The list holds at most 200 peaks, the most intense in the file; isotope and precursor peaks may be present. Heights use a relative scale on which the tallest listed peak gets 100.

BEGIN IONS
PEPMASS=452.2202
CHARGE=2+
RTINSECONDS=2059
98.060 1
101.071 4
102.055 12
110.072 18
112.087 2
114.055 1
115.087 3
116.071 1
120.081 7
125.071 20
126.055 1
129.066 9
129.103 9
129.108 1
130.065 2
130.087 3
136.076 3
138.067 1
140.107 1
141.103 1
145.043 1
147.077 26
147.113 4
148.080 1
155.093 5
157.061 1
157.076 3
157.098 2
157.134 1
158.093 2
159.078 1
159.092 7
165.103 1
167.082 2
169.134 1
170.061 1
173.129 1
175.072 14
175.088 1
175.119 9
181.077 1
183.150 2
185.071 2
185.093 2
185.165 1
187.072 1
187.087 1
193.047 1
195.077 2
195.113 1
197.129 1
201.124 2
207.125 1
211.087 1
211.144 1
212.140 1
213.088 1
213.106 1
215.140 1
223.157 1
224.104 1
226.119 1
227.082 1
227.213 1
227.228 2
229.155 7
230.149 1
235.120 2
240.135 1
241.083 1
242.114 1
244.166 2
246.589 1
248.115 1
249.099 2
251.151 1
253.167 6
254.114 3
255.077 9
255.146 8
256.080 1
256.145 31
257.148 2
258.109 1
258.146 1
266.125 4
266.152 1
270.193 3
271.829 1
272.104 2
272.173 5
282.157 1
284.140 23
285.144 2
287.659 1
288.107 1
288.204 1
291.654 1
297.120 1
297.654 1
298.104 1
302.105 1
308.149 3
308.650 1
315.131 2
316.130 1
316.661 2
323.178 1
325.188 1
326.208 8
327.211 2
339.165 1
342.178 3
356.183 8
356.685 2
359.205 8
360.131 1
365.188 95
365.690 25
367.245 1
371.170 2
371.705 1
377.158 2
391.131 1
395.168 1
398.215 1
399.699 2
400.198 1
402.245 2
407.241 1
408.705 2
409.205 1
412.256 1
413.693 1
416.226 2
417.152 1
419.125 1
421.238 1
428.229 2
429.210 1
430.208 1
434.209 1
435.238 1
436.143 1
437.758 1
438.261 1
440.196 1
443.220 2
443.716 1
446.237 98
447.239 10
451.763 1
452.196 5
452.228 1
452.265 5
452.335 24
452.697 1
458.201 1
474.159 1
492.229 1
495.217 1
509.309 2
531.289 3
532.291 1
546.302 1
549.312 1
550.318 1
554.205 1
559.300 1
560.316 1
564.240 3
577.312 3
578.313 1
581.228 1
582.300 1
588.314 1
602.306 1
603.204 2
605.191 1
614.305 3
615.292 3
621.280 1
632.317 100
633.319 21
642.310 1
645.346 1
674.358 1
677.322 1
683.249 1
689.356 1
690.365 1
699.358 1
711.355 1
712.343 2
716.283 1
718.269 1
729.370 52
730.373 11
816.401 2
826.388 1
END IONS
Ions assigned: Imm-R-NH3 112.09, a2 147.08, a2 isotope 148.08, b2-H2O 157.06, int. SP-CO 157.10, y1-NH3 158.09, Imm-W 159.09, int. SP-H2O 167.08, b2 175.07, y1 175.12, int. SP 185.09, b3-H2O 254.11, y2-NH3 255.15, int. PW-CO 256.15, int. PW-CO isotope 257.15, y2 272.17, int. PW 284.14, int. PW isotope 285.14, y5-NH3++ 308.15, y5-NH3++ isotope 308.65, y5++ 316.66, y3-NH3 342.18, y6-H2O++ 356.18, y6-H2O++ isotope 356.69, y3 359.21, y6++ 365.19, y6++ isotope 365.69, int. SPW 371.17, y7-H2O++ 399.70, y7-H2O++ isotope 400.20, y7++ 408.71, y7++ isotope 409.21, y4-H2O 428.23, y4-NH3 429.21, a4 430.21, b4-H2O 440.20, prec-H2O++ 443.22, y4 446.24, y4 isotope 447.24, b4 458.20, y5-H2O 614.31, y5-NH3 615.29, y5 632.32, y5 isotope 633.32, y6-H2O 711.36, y6-NH3 712.34, y6 729.37, y6 isotope 730.37, y7 816.40
Suggested sequence: SSPWSSPR (prob. 99%)
Modified residues: none
Monoisotopic mass: 902.4246 Da
Error: +1.3 ppm
Bond coverage: 7 of 7
Taxon: Danio rerio
Residues whose order the peaks leave open: none

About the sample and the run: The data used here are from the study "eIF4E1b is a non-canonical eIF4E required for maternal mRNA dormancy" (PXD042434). Sample species: Danio rerio. Protease used: trypsin. Ion dissociation was performed by HCD.